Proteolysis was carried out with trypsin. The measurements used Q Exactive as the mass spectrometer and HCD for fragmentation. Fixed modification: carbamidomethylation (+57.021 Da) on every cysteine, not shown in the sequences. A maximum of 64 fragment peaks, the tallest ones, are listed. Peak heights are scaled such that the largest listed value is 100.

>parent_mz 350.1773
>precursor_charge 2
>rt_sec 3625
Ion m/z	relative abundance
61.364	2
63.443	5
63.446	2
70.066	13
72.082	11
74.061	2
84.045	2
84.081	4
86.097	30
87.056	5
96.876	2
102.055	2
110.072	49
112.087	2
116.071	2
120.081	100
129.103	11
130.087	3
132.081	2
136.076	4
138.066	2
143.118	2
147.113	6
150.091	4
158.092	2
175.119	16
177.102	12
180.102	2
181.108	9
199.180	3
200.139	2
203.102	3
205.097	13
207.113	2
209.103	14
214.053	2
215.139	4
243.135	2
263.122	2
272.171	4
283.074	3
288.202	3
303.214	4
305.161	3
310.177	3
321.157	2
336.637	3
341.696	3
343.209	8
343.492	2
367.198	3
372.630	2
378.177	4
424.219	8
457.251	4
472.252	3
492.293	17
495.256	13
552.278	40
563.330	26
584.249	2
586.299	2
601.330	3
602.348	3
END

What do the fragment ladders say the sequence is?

A precursor at m/z 350.1773 with charge 2+ means a neutral mass of 698.340 Da.

Here is the y series, read from the C-terminus and starting from water plus a proton (19.018):
y1 147.113: +128.095 = K
y2 310.177: +163.064 = Y
y3 367.198: +57.021 = G
y4 424.219: +57.021 = G
y5 495.256: +71.037 = A
y6 552.278: +57.022 = G
The last y ion falls 147.07 short of MH+, which corresponds to F

The peptide that matches is FGAGGYK, with a calculated mass of 698.339 Da.

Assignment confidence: 99%
Assignments: 147.113 -> y1; 310.177 -> y2; 367.198 -> y3; 424.219 -> y4; 495.256 -> y5; 552.278 -> y6; 205.097 -> b2; 129.103 -> y1-H2O; 130.087 -> y1-NH3; 177.102 -> a2; 84.081 -> Imm-K-NH3; 120.081 -> Imm-F; 136.076 -> Imm-Y